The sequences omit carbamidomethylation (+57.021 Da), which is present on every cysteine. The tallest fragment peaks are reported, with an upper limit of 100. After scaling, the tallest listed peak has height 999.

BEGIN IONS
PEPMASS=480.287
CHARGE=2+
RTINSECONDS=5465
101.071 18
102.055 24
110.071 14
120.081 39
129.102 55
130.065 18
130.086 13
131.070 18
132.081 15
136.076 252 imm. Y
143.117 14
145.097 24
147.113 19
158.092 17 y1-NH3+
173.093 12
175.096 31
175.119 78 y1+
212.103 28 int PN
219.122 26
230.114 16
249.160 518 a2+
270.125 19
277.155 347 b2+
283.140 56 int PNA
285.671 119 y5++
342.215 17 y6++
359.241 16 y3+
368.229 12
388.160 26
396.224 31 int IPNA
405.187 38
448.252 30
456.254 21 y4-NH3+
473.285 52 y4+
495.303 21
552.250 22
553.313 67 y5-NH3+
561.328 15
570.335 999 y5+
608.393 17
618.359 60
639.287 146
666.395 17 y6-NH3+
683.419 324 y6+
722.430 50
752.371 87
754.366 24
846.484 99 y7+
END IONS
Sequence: LYIPNAIR
How sure: 0.99
Modified residues: none; Chemical formula: C45H74N12O11; Theoretical neutral mass: 958.5600 Da; Protein's organism: Saccharomyces cerevisiae; Specificity: one end was not made by the enzyme; Order not fixed by the main ion series: A6-I7

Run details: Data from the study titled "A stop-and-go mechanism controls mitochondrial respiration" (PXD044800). Source species: Saccharomyces cerevisiae. Conditions of this sample: material: mitochondria. Proteolytic enzyme: trypsin. The instrument in this experiment was Orbitrap Exploris 480.